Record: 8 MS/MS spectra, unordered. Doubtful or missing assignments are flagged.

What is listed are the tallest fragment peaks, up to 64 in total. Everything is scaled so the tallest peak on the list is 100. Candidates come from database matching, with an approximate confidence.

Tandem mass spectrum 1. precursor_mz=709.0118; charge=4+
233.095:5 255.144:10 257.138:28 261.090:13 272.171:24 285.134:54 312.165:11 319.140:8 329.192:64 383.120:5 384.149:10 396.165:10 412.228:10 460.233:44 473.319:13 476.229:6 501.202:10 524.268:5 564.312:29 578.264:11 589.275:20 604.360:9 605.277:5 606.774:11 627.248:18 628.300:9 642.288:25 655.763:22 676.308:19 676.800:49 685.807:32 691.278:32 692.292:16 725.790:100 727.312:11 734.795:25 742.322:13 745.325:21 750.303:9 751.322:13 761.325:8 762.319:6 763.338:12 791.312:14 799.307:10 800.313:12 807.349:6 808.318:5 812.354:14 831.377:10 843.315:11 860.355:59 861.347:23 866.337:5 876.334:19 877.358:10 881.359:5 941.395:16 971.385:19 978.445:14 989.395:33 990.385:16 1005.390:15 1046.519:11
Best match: HFESTGRAS(+79.97)AEGASMM(+15.99)EDS(+79.97)SEMGPR, leaning, 65% / HFEST(+79.97)GRASAEGASMM(+15.99)EDS(+79.97)SEMGPR, doubtful, 20% / HFES(+79.97)TGRASAEGASMM(+15.99)EDS(+79.97)SEMGPR, doubtful, 10%
The site of the modification is ambiguous.
Ion assignments, taking the likeliest candidate: 272.17 -> y(2); 329.19 -> y(3); 460.23 -> y(4); 589.28 -> y(5); 676.31 -> y(6); 285.13 -> b(2); 627.25 -> b(11) 2+; 655.76 -> b(12) 2+; 691.28 -> b(13) 2+; 734.80 -> b(14) 2+; 800.31 -> b(15) 2+; 255.14 -> y(2)-NH3; 312.17 -> y(3)-NH3; 745.33 -> y(7)-H3PO4; 860.36 -> y(8)-H3PO4; 989.40 -> y(9)-H3PO4; 396.17 -> b(3)-H2O; 578.26 -> b(11)-H3PO4 2+; 606.77 -> b(12)-H3PO4 2+; 642.29 -> b(13)-H3PO4 2+; 685.81 -> b(14)-H3PO4 2+; 725.79 -> b(14)-H2O 2+; 751.32 -> b(15)-H3PO4 2+; 791.31 -> b(15)-H2O 2+; 257.14 -> a(2); 233.10 -> int(EM-CO); 261.09 -> int(EM); 861.35 -> y(8)-H3PO4 isotope; 990.39 -> y(9)-H3PO4 isotope

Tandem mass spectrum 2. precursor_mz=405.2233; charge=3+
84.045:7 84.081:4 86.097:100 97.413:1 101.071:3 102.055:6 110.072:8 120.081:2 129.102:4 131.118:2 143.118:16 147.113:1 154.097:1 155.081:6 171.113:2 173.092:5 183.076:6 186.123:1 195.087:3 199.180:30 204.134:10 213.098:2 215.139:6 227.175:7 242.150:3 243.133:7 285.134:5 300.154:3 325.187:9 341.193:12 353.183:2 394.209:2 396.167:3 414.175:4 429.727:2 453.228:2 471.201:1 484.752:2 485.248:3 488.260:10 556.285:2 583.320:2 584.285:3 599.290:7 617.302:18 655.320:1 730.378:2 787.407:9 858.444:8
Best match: LLQ(+0.98)AGIEFHGK, confident, 98%
Modifications: deamidation on Q3; Error: -1.8 ppm
Ion assignments: 147.11 -> y(1); 204.13 -> y(2); 341.19 -> y(3); 488.26 -> y(4); 617.30 -> y(5); 787.41 -> y(7); 394.21 -> y(7) 2+; 858.44 -> y(8); 429.73 -> y(8) 2+; 227.18 -> b(2); 129.10 -> y(1)-H2O; 186.12 -> y(2)-H2O; 599.29 -> y(5)-H2O; 300.15 -> y(5)-H2O 2+; 485.25 -> y(9)-H2O 2+; 199.18 -> a(2); 143.12 -> int(GI-CO); 171.11 -> int(GI); 195.09 -> int(HG); 215.14 -> int(LQ(+0.98)-CO); 242.15 -> int(AGI); 243.13 -> int(LQ(+0.98)); 285.13 -> int(FH); 396.17 -> int(EFH-H2O); 414.18 -> int(EFH); 471.20 -> int(EFHG); 84.05 -> imm E-H2O; 84.08 -> imm K-NH3; 86.10 -> imm L/I; 102.06 -> imm E; 110.07 -> imm H; 120.08 -> imm F

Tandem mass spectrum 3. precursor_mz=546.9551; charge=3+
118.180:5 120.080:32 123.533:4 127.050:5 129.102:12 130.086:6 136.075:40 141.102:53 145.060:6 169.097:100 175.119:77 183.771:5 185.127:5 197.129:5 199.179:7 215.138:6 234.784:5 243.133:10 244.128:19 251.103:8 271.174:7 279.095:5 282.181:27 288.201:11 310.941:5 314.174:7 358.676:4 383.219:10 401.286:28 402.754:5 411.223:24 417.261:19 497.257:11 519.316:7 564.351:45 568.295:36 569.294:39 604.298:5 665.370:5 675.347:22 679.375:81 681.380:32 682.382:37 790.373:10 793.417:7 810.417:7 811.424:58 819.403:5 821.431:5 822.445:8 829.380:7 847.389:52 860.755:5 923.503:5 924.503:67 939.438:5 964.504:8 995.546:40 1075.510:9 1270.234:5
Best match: RFLEEN(+0.98)GLDYIIR, confident, 99%
Modifications: deamidation on N6; Error: +1.3 ppm
Ion assignments: 175.12 -> y(1); 288.20 -> y(2); 401.29 -> y(3); 564.35 -> y(4); 679.38 -> y(5); 964.50 -> y(8); 417.26 -> b(3); 675.35 -> b(5); 790.37 -> b(6); 847.39 -> b(7); 1075.51 -> b(9); 271.17 -> y(2)-NH3; 829.38 -> b(7)-H2O; 819.40 -> a(7); 120.08 -> imm F; 136.08 -> imm Y

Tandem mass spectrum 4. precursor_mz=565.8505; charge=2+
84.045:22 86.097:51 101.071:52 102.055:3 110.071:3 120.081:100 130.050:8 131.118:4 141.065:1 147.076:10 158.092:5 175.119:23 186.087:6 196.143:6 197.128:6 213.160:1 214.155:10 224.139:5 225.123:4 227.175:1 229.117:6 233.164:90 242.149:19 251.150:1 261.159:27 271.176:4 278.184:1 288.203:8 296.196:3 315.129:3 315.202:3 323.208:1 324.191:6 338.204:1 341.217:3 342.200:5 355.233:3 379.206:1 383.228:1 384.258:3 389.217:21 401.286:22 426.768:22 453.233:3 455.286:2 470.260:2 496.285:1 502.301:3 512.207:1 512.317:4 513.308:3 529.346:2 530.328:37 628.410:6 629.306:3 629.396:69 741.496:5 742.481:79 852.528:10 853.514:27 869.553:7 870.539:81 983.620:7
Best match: FLQLVQ(+0.98)LLR, confident, 99%
Modifications: deamidation on Q6; Error: +0.5 ppm
Ion assignments: 175.12 -> y(1); 288.20 -> y(2); 401.29 -> y(3); 530.33 -> y(4); 629.40 -> y(5); 315.20 -> y(5) 2+; 742.48 -> y(6); 870.54 -> y(7); 983.62 -> y(8); 261.16 -> b(2); 389.22 -> b(3); 502.30 -> b(4); 158.09 -> y(1)-NH3; 271.18 -> y(2)-NH3; 384.26 -> y(3)-NH3; 512.32 -> y(4)-H2O; 853.51 -> y(7)-NH3; 233.16 -> a(2); 213.16 -> int(LV); 214.16 -> int(LQ-CO); 227.18 -> int(LL); 229.12 -> int(VQ(+0.98)); 242.15 -> int(LQ); 341.22 -> int(QLV); 342.20 -> int(LVQ(+0.98)); 355.23 -> int(LQL); 455.29 -> int(LVQ(+0.98)L); 470.26 -> int(QLVQ(+0.98)); 84.05 -> imm Q-NH3; 86.10 -> imm L/I; 101.07 -> imm Q; 120.08 -> imm F

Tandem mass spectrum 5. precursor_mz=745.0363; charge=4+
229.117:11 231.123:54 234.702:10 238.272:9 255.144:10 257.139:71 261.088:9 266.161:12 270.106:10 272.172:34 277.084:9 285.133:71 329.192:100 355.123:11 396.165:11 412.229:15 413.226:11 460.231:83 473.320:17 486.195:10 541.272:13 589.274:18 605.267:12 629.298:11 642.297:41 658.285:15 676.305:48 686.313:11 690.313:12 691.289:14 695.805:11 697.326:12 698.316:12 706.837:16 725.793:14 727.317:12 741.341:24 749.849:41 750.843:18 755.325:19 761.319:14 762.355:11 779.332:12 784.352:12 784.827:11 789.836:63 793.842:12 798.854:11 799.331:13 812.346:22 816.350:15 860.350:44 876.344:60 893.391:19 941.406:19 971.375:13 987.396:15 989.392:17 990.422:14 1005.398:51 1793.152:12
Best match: KHFESTGRAS(+79.97)AEGASM(+15.99)M(+15.99)EDS(+79.97)SEMGPR, tentative, 60% / KHFEST(+79.97)GRASAEGASM(+15.99)M(+15.99)EDS(+79.97)SEMGPR, doubtful, 25% / KHFES(+79.97)TGRASAEGASM(+15.99)M(+15.99)EDS(+79.97)SEMGPR, doubtful, 10%
The site of the modification is ambiguous.
Ion assignments, taking the likeliest candidate: 272.17 -> y(2); 329.19 -> y(3); 460.23 -> y(4); 589.27 -> y(5); 676.31 -> y(6); 266.16 -> b(2); 413.23 -> b(3); 629.30 -> b(5); 691.29 -> b(12) 2+; 755.33 -> b(14) 2+; 798.85 -> b(15) 2+; 255.14 -> y(2)-NH3; 658.29 -> y(6)-H2O; 860.35 -> y(8)-H3PO4; 989.39 -> y(9)-H3PO4; 642.30 -> b(12)-H3PO4 2+; 749.85 -> b(15)-H3PO4 2+; 789.84 -> b(15)-H2O 2+; 257.14 -> int(HF-CO); 261.09 -> int(EM); 277.08 -> int(M(+15.99)E); 285.13 -> int(HF)

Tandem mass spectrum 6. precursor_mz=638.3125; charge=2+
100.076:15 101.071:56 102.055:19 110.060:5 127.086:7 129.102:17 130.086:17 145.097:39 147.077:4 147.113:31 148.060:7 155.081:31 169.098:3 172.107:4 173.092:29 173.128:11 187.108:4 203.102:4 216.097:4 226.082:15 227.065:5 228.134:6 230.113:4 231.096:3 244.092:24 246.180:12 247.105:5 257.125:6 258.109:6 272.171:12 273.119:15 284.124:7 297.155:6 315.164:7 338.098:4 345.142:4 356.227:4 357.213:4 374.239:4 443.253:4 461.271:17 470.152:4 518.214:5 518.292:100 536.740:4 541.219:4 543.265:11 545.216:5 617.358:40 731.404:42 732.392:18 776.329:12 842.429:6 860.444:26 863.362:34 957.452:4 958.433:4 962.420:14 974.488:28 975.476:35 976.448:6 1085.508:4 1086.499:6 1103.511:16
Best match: ATQN(+0.98)ENVGSQVK, tentative, 50% / ATQ(+0.98)NENVGSQVK, tentative, 50%
The site of the modification is ambiguous.
Ion assignments, taking the likeliest candidate: 147.11 -> y(1); 246.18 -> y(2); 374.24 -> y(3); 461.27 -> y(4); 518.29 -> y(5); 617.36 -> y(6); 731.40 -> y(7); 860.44 -> y(8); 975.48 -> y(9); 173.09 -> b(2); 545.22 -> b(5); 129.10 -> y(1)-H2O; 130.09 -> y(1)-NH3; 356.23 -> y(3)-H2O; 357.21 -> y(3)-NH3; 842.43 -> y(8)-H2O; 957.45 -> y(9)-H2O; 1085.51 -> y(10)-H2O; 1086.50 -> y(10)-NH3; 543.27 -> y(10)-H2O 2+; 155.08 -> b(2)-H2O; 284.12 -> b(3)-NH3; 145.10 -> a(2); 216.10 -> int(SQ); 228.13 -> int(QV); 230.11 -> int(TQ); 244.09 -> int(QN(+0.98)); 273.12 -> int(GSQ); 297.16 -> int(SQV-H2O); 315.16 -> int(SQV); 345.14 -> int(TQN(+0.98)); 101.07 -> imm Q; 102.06 -> imm E

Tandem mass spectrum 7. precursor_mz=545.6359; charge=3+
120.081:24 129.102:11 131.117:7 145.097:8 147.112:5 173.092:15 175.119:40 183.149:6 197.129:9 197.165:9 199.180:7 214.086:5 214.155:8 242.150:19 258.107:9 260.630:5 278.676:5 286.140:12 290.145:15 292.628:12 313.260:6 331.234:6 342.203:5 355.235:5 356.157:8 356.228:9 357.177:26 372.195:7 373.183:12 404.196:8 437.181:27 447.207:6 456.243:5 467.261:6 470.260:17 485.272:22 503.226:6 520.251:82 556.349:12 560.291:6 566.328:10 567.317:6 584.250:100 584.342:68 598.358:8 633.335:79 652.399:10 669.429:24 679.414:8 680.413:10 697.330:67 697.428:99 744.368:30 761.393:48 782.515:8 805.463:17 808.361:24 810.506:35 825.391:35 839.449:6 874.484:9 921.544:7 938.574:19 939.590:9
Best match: KVQEVLLQLFM(+15.99)DR, confident, 99%
Modifications: oxidation on M11; Error: -0.2 ppm
Ion assignments: 175.12 -> y(1); 290.15 -> y(2); 437.18 -> y(3); 584.25 -> y(4); 292.63 -> y(4) 2+; 697.33 -> y(5); 825.39 -> y(6); 356.23 -> b(3); 485.27 -> b(4); 584.34 -> b(5); 697.43 -> b(6); 810.51 -> b(7); 938.57 -> b(8); 373.18 -> y(3)-CH4SO; 520.25 -> y(4)-CH4SO; 260.63 -> y(4)-CH4SO 2+; 633.34 -> y(5)-CH4SO; 761.39 -> y(6)-CH4SO; 808.36 -> y(6)-NH3; 404.20 -> y(6)-H2O 2+; 874.48 -> y(7)-CH4SO; 467.26 -> b(4)-H2O; 566.33 -> b(5)-H2O; 567.32 -> b(5)-NH3; 679.41 -> b(6)-H2O; 921.54 -> b(8)-NH3; 556.35 -> a(5); 669.43 -> a(6); 782.52 -> a(7); 214.16 -> int(LQ-CO); 242.15 -> int(LQ); 258.11 -> int(QE); 342.20 -> int(EVL); 355.24 -> int(LLQ); 357.18 -> int(VQE); 456.24 -> int(VQEV); 470.26 -> int(QEVL); 120.08 -> imm F; 939.59 -> b(8) isotope

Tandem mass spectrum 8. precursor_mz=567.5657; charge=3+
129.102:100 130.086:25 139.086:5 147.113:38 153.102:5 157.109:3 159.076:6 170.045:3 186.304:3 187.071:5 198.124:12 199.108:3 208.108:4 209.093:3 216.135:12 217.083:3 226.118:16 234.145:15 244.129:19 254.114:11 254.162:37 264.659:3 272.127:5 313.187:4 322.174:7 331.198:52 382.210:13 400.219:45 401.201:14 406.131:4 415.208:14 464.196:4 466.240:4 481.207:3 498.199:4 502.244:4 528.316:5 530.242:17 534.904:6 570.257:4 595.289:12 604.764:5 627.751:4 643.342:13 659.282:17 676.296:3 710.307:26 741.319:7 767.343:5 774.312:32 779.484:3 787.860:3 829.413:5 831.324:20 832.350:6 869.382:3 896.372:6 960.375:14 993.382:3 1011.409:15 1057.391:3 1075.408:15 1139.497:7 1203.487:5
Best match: RPM(+15.99)EEDGEDKS(+79.97)PSK, confident, 99%
Modifications: oxidation on M3 and phosphorylation on S11; Error: -0.5 ppm; Species: Xenopus tropicalis
Ion assignments: 147.11 -> y(1); 234.15 -> y(2); 331.20 -> y(3); 498.20 -> y(4); 741.32 -> y(6); 464.20 -> y(8) 2+; 254.16 -> b(2); 401.20 -> b(3); 530.24 -> b(4); 659.28 -> b(5); 774.31 -> b(6); 831.32 -> b(7); 960.38 -> b(8); 1075.41 -> b(9); 1203.49 -> b(10); 129.10 -> y(1)-H2O; 130.09 -> y(1)-NH3; 216.14 -> y(2)-H2O; 313.19 -> y(3)-H2O; 400.22 -> y(4)-H3PO4; 528.32 -> y(5)-H3PO4; 264.66 -> y(5)-H3PO4 2+; 643.34 -> y(6)-H3PO4; 322.17 -> y(6)-H3PO4 2+; 829.41 -> y(8)-H3PO4; 415.21 -> y(8)-H3PO4 2+; 466.24 -> b(4)-CH4SO; 595.29 -> b(5)-CH4SO; 710.31 -> b(6)-CH4SO; 767.34 -> b(7)-CH4SO; 896.37 -> b(8)-CH4SO; 1011.41 -> b(9)-CH4SO; 1057.39 -> b(9)-H2O; 1139.50 -> b(10)-CH4SO; 502.24 -> a(4); 534.90 -> p-H3PO4 3+; 159.08 -> int(GE-CO); 187.07 -> int(GE); 244.13 -> int(DK); 406.13 -> int(M(+15.99)EE)

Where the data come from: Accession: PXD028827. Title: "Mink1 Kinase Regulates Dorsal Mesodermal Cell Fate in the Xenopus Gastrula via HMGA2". Source organism: Xenopus tropicalis. Spectra were acquired on LTQ Orbitrap Elite.